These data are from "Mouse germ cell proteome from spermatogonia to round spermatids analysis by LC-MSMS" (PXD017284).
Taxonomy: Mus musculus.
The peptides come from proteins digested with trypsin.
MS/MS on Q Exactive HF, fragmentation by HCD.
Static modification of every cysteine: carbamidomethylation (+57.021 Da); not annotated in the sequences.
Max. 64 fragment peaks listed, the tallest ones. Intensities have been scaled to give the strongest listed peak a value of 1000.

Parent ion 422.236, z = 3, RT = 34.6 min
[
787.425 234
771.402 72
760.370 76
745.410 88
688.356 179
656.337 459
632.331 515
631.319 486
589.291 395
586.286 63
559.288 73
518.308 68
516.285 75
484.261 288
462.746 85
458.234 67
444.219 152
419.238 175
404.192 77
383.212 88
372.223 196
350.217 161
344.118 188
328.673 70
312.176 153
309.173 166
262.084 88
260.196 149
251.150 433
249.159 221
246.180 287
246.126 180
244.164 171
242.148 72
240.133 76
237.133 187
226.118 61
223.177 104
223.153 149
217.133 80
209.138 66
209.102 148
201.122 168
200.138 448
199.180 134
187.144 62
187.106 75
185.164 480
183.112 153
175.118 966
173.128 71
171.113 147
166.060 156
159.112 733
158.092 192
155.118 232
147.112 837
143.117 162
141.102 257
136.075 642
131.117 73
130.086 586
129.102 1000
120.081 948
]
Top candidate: NIIHVVGGNDVK (prob. 99%)
Modified residues: none | Chemical formula: C55H93N17O17 | Calculated monoisotopic mass: 1263.6935 Da | Backbone bonds with an ion: 6 of 11 | Source protein: Protein mono-ADP-ribosyltransferase PARP14 (Parp14, Q2EMV9) | Location: 1308-1319 | Observed mass: 1263.686 Da | Residues whose order the peaks leave open: N1-I3, G7-D10
Annotation: 129.102 [y1-H2O] | 130.086 [y1-NH3] | 147.112 [y1] | 200.138 [a2] | 246.180 [y2] | 462.746 [y9^2] | 589.291 [y6] | 688.356 [y7] | 787.425 [y8]